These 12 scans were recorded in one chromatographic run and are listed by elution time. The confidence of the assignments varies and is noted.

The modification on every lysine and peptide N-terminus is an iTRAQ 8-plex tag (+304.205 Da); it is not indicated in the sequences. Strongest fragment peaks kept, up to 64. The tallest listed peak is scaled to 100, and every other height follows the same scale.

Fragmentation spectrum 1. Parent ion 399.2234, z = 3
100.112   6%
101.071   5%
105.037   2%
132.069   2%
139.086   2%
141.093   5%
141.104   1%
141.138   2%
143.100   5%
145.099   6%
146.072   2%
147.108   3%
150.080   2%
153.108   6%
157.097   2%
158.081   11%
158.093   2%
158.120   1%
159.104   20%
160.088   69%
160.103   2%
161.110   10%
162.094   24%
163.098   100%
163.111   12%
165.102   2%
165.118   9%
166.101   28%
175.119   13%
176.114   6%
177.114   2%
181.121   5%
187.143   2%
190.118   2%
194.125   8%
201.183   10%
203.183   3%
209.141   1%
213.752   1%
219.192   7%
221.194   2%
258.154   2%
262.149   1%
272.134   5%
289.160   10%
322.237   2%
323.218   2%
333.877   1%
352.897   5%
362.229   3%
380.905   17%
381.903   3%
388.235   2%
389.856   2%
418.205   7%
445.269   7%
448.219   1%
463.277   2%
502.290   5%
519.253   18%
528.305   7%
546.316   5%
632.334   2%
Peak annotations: no assignments
What it could be: no peptide assigned

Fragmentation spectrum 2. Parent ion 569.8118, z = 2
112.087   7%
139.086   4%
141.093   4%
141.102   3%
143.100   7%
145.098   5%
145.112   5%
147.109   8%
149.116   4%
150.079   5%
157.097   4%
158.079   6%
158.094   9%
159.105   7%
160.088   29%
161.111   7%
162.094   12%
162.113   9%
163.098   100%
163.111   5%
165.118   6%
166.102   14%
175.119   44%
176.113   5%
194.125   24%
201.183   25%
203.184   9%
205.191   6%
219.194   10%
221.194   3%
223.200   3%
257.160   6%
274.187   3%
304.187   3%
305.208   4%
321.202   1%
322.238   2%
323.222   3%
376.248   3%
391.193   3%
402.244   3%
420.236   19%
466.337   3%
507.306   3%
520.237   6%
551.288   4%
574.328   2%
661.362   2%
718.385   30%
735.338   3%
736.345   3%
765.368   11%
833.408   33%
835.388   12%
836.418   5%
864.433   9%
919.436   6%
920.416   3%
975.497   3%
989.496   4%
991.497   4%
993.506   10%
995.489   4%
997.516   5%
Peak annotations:
175.119: y(1)
274.187: y(2)
420.236: b(1)
158.094: y(1)-17
257.160: y(2)-17
112.087: imm R-17
What it could be:
1. DGSGMLVR - outside chance
2. GDSSVGGVR as its M+1 isotope - outside chance
The fragments do not clearly separate these candidates.

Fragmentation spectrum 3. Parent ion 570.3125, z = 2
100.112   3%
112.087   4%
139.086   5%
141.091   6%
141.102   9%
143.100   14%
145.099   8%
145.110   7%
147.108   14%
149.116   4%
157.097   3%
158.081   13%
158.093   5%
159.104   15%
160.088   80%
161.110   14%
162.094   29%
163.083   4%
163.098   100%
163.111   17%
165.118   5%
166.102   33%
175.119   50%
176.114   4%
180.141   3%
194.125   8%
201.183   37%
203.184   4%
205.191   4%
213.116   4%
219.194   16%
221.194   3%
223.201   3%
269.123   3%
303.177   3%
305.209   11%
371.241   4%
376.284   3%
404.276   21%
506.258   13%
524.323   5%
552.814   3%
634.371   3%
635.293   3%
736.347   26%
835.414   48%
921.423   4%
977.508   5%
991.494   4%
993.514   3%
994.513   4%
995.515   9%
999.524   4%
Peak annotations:
175.119: y(1)
506.258: y(4)
635.293: y(5)
736.347: y(6)
634.371: b(3)
158.093: y(1)-17
376.284: a(1)
112.087: imm R-17
What it could be:
1. VTETTER - favoured

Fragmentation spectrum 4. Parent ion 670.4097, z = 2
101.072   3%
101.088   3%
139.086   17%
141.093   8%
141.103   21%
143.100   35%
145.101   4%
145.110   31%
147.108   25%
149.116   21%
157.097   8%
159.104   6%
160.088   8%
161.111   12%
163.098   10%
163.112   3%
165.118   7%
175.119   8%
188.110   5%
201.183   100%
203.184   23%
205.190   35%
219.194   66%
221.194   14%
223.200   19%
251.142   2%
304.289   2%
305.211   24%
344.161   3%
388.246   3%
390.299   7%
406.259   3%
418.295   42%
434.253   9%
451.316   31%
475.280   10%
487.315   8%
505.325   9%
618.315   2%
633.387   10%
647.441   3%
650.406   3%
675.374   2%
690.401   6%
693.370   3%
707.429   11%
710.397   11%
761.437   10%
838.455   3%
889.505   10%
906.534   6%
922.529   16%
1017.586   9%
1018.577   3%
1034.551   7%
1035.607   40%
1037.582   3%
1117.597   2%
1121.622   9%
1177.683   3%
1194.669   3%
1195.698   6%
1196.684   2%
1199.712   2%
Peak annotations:
451.316: y(1)
650.406: y(3)
707.429: y(4)
922.529: y(6)
418.295: b(1)
505.325: b(2)
633.387: b(3)
690.401: b(4)
761.437: b(5)
889.505: b(6)
487.315: b(2)-18
390.299: a(1)
101.072: imm Q
305.211: whole tag
What it could be:
1. LSQGAQK - favoured

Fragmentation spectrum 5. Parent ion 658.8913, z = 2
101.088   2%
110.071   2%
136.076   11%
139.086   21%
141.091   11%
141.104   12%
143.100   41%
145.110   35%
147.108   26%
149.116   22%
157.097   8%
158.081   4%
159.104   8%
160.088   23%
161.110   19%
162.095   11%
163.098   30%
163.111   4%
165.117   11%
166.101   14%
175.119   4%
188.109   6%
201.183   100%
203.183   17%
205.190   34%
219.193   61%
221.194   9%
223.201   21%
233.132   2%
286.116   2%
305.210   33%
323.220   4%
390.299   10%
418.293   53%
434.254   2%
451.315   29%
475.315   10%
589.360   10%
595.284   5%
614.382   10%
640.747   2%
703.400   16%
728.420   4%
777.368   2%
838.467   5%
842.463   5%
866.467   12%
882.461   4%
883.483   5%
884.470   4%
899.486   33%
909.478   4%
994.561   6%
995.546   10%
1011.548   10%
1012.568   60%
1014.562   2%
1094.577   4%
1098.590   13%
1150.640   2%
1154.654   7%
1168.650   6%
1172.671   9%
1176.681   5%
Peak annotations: no assignments
What it could be: unknown

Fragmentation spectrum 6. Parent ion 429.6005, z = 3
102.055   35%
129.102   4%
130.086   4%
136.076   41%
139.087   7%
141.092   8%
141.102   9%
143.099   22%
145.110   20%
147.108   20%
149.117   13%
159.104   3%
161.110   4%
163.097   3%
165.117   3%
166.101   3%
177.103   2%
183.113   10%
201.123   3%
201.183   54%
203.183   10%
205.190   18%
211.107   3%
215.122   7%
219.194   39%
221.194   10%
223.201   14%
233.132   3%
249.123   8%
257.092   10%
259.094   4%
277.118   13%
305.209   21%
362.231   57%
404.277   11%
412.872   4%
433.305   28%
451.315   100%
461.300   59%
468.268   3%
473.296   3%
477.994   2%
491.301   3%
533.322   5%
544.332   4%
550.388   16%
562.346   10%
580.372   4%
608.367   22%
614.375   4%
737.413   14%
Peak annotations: no assignments
What it could be: unassigned

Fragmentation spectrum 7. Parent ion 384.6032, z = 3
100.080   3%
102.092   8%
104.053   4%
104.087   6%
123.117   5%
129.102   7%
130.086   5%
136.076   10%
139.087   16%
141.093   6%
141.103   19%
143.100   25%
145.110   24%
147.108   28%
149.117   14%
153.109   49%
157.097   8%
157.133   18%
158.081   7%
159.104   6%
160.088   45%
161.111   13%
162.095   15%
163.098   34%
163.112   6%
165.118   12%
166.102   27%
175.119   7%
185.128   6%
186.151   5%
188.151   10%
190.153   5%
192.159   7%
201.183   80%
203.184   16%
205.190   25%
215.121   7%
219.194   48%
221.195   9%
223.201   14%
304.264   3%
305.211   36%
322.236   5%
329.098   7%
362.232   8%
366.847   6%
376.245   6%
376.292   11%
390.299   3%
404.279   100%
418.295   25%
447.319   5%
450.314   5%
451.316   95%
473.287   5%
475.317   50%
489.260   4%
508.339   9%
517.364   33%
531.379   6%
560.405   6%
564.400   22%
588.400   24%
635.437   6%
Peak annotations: no assignments
What it could be: unknown

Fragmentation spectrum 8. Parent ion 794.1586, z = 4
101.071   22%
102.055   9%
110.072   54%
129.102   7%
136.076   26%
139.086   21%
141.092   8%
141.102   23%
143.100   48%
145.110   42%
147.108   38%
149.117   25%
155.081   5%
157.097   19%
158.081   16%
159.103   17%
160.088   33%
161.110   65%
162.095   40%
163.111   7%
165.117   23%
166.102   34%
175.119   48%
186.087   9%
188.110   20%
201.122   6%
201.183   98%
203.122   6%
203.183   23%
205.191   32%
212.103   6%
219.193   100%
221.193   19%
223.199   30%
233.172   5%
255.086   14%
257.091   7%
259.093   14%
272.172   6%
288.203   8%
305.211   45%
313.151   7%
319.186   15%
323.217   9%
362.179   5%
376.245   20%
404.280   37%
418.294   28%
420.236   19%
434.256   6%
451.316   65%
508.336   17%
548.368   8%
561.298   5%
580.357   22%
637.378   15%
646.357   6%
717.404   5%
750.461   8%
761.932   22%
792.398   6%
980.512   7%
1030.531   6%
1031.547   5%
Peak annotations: no assignments
What it could be: no confident match

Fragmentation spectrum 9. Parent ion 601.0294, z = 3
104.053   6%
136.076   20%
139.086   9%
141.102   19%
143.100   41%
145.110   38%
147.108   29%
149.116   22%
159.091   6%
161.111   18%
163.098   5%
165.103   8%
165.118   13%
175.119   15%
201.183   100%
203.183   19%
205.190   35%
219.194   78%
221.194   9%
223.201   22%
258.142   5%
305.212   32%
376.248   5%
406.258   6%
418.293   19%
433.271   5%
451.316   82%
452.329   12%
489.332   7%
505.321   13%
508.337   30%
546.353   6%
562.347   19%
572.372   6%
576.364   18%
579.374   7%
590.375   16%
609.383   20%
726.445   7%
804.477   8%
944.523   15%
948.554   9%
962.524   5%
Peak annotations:
451.316: y(1)
579.374: y(2)
726.445: y(3)
406.258: b(1)
505.321: b(2)
576.364: b(3)
804.477: b(5)
562.347: y(2)-17
944.523: b(7)-18
305.212: whole tag
What it could be:
1. TVALDGTLFQK - probable
Molecular formula: C68[13C]14H137N19[15N]2O23 | Calculated mass: 1800.0607 Da | Mass error: +3.2 ppm | Explained intensity: 24% | Cleavages seen: 7 of 10

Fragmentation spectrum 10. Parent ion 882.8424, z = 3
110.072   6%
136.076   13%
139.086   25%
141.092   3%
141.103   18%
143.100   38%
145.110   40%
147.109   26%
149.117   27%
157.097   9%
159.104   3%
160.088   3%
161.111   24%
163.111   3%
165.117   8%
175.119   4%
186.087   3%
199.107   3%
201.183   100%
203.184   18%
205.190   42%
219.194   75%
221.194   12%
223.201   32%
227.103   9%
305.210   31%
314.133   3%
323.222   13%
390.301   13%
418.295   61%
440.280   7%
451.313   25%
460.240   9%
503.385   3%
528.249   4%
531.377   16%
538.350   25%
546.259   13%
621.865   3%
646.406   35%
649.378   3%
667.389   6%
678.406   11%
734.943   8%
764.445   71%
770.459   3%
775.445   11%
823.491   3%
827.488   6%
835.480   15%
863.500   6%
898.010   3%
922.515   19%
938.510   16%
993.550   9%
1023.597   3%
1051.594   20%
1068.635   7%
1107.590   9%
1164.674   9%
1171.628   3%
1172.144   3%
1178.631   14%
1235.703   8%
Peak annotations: no assignments
What it could be: not identified

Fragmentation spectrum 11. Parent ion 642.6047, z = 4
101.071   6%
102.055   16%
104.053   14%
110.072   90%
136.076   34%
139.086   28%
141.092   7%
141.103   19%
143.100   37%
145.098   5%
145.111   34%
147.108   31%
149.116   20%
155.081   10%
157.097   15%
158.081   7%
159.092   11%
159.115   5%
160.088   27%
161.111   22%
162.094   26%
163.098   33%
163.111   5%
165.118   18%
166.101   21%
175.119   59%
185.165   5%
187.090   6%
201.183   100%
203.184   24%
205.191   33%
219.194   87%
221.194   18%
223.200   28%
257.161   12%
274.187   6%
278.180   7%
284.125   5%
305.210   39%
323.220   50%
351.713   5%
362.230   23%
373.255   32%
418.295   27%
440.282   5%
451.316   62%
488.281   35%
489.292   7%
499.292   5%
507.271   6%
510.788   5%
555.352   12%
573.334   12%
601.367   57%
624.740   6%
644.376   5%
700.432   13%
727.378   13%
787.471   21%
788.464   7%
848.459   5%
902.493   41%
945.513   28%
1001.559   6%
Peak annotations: no assignments
What it could be: none found

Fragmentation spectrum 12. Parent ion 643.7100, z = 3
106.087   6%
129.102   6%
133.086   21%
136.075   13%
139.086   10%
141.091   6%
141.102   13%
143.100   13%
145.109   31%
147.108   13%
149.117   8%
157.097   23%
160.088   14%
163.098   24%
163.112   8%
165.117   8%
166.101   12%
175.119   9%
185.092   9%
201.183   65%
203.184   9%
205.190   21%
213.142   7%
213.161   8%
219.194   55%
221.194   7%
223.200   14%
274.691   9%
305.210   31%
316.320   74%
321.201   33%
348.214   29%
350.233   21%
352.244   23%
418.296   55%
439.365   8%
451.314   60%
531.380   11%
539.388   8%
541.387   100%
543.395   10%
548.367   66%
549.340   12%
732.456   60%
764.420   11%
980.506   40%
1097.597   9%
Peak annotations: no assignments
What it could be: unassigned

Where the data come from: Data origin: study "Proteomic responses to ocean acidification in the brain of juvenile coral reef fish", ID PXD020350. Organism: Acanthochromis polyacanthus. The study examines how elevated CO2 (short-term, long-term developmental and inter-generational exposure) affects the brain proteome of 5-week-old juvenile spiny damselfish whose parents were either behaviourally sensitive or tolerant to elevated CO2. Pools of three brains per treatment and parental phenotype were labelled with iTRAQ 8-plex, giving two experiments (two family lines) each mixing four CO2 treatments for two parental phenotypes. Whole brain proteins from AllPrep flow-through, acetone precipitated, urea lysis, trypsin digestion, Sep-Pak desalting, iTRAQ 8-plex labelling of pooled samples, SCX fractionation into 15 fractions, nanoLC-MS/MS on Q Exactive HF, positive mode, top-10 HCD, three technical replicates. Recorded for this sample: material: whole brain; time: juvenile, 5 weeks old; extract: protein, tryptic peptides, SCX fractionated; mixed channels: control and elevated CO2 (short-term, long-term, inter-generational) for sensitive and tolerant parental phenotypes. For digestion, trypsin was used. The peptides were measured on Q Exactive HF.